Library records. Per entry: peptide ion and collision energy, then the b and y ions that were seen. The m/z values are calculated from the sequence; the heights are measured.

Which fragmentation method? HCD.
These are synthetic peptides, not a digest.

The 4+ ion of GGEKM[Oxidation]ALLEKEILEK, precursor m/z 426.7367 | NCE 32
(115.050, 16) (b2)
(147.113, 74) (y1)
(244.093, 5) (b3)
(260.115, 14) (b5++)
(276.155, 43) (y2)
(295.634, 8) (b6++)
(372.188, 19) (b4)
(372.229, 5) (y9+++)
(380.234, 22) (y6++)
(389.239, 63) (y3)
(444.755, 21) (y7++)
(487.618, 4) (y12+++)
(501.298, 92) (y8++)
(502.324, 41) (y4)
(519.223, 19) (b5)
(557.840, 11) (y9++)
(590.260, 100) (b6)
(593.358, 7) (y10++)
(601.808, 4) (b11++)
(631.366, 53) (y5)
(703.344, 13) (b7)
(759.461, 65) (y6)
(888.504, 46) (y7)
(1001.588, 6) (y8)

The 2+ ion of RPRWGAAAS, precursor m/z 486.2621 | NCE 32
(106.050, 40) (y1)
(177.087, 37) (y2)
(254.161, 21) (b2)
(298.674, 6) (b4++)
(327.185, 11) (b5++)
(362.704, 13) (b6++)
(398.222, 44) (b7++)
(410.262, 7) (b3)
(433.741, 72) (b8++)
(562.262, 5) (y6)
(718.363, 15) (y7)
(795.437, 8) (b7)
(815.416, 100) (y8)

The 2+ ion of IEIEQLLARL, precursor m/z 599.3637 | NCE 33
(132.102, 1) (y1)
(243.134, 100) (b2)
(288.203, 9) (y2)
(293.208, 1) (y5++)
(356.218, 9) (b3)
(359.240, 23) (y3)
(421.758, 1) (y7++)
(472.324, 32) (y4)
(478.300, 1) (y8++)
(485.261, 4) (b4)
(533.816, 1) (b9++)
(585.408, 30) (y5)
(613.319, 4) (b5)
(713.467, 51) (y6)
(726.403, 2) (b6)
(842.509, 75) (y7)
(955.594, 79) (y8)
(1066.625, 6) (b9)
(1084.636, 24) (y9)

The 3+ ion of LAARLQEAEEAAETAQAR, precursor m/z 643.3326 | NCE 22
(175.119, 4) (y1)
(185.128, 4) (b2)
(223.130, 1) (y4++)
(246.156, 10) (y2)
(256.166, 1) (b3)
(273.653, 1) (y5++)
(327.208, 1) (b6++)
(338.175, 3) (y6++)
(373.693, 4) (y7++)
(374.215, 19) (y3)
(391.730, 5) (b7++)
(409.212, 6) (y8++)
(412.267, 2) (b4)
(427.248, 12) (b8++)
(445.252, 37) (y4)
(473.733, 5) (y9++)
(491.769, 29) (b9++)
(525.351, 2) (b5)
(538.254, 3) (y10++)
(546.299, 62) (y5)
(556.291, 100) (b10++)
(573.773, 1) (y11++)
(591.809, 94) (b11++)
(627.328, 42) (b12++)
(638.294, 1) (y12++)
(653.409, 10) (b6)
(675.342, 76) (y6)
(691.849, 23) (b13++)
(702.323, 1) (y13++)
(742.373, 15) (b14++)
(746.379, 69) (y7)
(777.892, 2) (b15++)
(782.452, 11) (b7)
(817.416, 29) (y8)
(836.916, 1) (y15++)
(841.921, 2) (b16++)
(853.489, 14) (b8)
(872.435, 4) (y16++)
(877.439, 2) (b17++)
(907.953, 2) (y17++)
(946.459, 13) (y9)
(982.532, 17) (b9)
(1075.501, 5) (y10)
(1111.574, 12) (b10)
(1146.539, 1) (y11)
(1182.611, 10) (b11)
(1253.648, 5) (b12)
(1382.691, 1) (b13)

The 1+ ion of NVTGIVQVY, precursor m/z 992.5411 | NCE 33
(182.081, 21) (y1)
(214.119, 66) (b2)
(281.150, 10) (y2)
(315.166, 19) (b3)
(372.188, 82) (b4)
(409.208, 9) (y3)
(485.272, 100) (b5)
(508.277, 3) (y4)
(584.340, 48) (b6)
(712.399, 23) (b7)
(779.430, 1) (y7)
(811.467, 13) (b8)

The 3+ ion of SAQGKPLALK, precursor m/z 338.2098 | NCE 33
(147.113, 95) (y1)
(159.076, 41) (b2)
(260.197, 48) (y2)
(271.189, 13) (y5++)
(287.135, 2) (b3)
(331.234, 48) (y3)
(335.237, 2) (y6++)
(344.156, 1) (b4)
(363.747, 4) (y7++)
(427.777, 1) (y8++)
(444.318, 24) (y4)
(541.371, 100) (y5)
(669.466, 4) (y6)
(726.487, 17) (y7)

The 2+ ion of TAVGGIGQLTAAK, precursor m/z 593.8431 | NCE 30
(147.113, 29) (y1)
(173.092, 87) (b2)
(218.150, 6) (y2)
(272.160, 15) (b3)
(289.187, 8) (y3)
(329.182, 6) (b4)
(386.203, 7) (b5)
(390.235, 12) (y4)
(499.287, 8) (b6)
(503.319, 8) (y5)
(507.801, 14) (y11++)
(631.377, 5) (y6)
(688.399, 67) (y7)
(801.483, 14) (y8)
(858.504, 23) (y9)
(915.526, 100) (y10)
(1014.594, 31) (y11)

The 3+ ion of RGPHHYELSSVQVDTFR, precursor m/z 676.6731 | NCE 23
(175.119, 21) (y1)
(293.154, 30) (b5++)
(374.686, 23) (b6++)
(383.198, 10) (y6++)
(423.235, 25) (y3)
(439.207, 95) (b7++)
(448.242, 36) (b4)
(495.749, 90) (b8++)
(538.262, 24) (y4)
(539.265, 57) (b9++)
(582.781, 42) (b10++)
(585.300, 40) (b5)
(632.315, 26) (b11++)
(637.330, 43) (y5)
(696.344, 63) (b12++)
(745.879, 16) (b13++)
(765.389, 100) (y6)
(790.889, 18) (y13++)
(877.406, 9) (b7)
(951.489, 40) (y8)
(1038.521, 54) (y9)
(1151.605, 28) (y10)
(1280.648, 21) (y11)
(1443.711, 12) (y12)

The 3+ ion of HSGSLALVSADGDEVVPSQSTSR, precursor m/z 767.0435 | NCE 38
(175.119, 18) (y1)
(225.098, 10) (b2)
(262.151, 2) (y2)
(333.682, 2) (b7++)
(363.199, 4) (y3)
(369.152, 2) (b4)
(381.691, 16) (y7++)
(450.231, 8) (y4)
(482.236, 8) (b5)
(545.280, 2) (y10++)
(553.273, 22) (b6)
(578.289, 6) (y5)
(665.321, 16) (y6)
(666.357, 32) (b7)
(762.374, 100) (y7)
(765.425, 25) (b8)
(852.457, 5) (b9)
(861.442, 29) (y8)
(960.511, 8) (y9)
(1038.521, 4) (b11)
(1081.532, 3) (y22++)
(1089.553, 3) (y10)
(1204.580, 2) (y11)
(1210.570, 4) (b13)
(1261.602, 2) (y12)
(1339.612, 6) (b14)

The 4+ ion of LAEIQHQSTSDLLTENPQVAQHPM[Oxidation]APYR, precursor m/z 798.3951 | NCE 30
(175.119, 10) (y1)
(185.128, 22) (b2)
(314.171, 17) (b3)
(339.164, 3) (y8+++)
(375.684, 6) (y6++)
(427.255, 4) (b4)
(435.235, 8) (y3)
(470.903, 24) (y12+++)
(504.759, 3) (b9++)
(506.272, 5) (y4)
(508.243, 2) (y8++)
(508.917, 3) (y13+++)
(543.761, 9) (y9++)
(548.275, 4) (b10++)
(593.295, 21) (y10++)
(605.789, 59) (b11++)
(657.325, 8) (y11++)
(662.331, 21) (b12++)
(692.373, 6) (b6)
(705.851, 100) (y12++)
(718.873, 5) (b13++)
(750.360, 48) (y6)
(762.872, 34) (y13++)
(769.396, 11) (b14++)
(820.431, 10) (b7)
(827.394, 18) (y14++)
(877.918, 35) (y15++)
(879.422, 6) (y23+++)
(887.419, 17) (y7)
(907.463, 7) (b8)
(934.460, 14) (y16++)
(1015.478, 9) (y8)
(1086.515, 14) (y9)
(1185.583, 7) (y10)
(1210.570, 32) (b11)
(1323.654, 16) (b12)
(1436.738, 7) (b13)

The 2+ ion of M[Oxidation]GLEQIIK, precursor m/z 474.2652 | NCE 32
(147.113, 87) (y1)
(205.064, 34) (b2)
(260.197, 51) (y2)
(318.148, 31) (b3)
(372.237, 3) (y6++)
(373.281, 21) (y3)
(447.191, 9) (b4)
(501.340, 26) (y4)
(575.249, 13) (b5)
(630.382, 100) (y5)
(688.333, 11) (b6)
(743.466, 30) (y6)
(800.488, 61) (y7)